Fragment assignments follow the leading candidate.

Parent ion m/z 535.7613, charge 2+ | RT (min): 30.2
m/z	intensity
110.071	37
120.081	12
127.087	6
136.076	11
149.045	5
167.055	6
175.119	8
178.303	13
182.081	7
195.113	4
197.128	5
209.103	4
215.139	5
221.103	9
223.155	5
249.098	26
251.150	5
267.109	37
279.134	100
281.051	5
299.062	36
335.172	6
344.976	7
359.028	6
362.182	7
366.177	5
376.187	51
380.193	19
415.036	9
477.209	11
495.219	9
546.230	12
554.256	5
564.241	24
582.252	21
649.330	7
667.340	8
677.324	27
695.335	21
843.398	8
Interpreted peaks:
immonium H: 110.071
immonium Y: 136.076
y(1): 182.081
int. PP: 195.113
int. HI-CO: 223.155
b(2)-H2O: 249.098
int. HI: 251.150
b(2): 267.109
y(2): 279.134
b(3)-H2O: 362.182
int. HID: 366.177
y(3): 376.187
b(3): 380.193
b(4)-H2O: 477.209
b(4): 495.219
a(5): 554.256
b(5)-H2O: 564.241
b(5): 582.252
a(6): 667.340
b(6)-H2O: 677.324
b(6): 695.335
Best hit: EHIDSLPPY, almost certain, 99%
PTMs: none
Calculated mass: 1069.5080 Da
Bonds covered: 7 of 8
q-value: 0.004
Measured neutral mass: 1069.508 Da

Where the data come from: Material from Scylla paramamosain was analysed. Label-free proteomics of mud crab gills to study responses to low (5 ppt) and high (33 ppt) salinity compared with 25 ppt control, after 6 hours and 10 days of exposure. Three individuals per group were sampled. Protease: trypsin. Spectra from Orbitrap Fusion Lumos, fragmentation method HCD.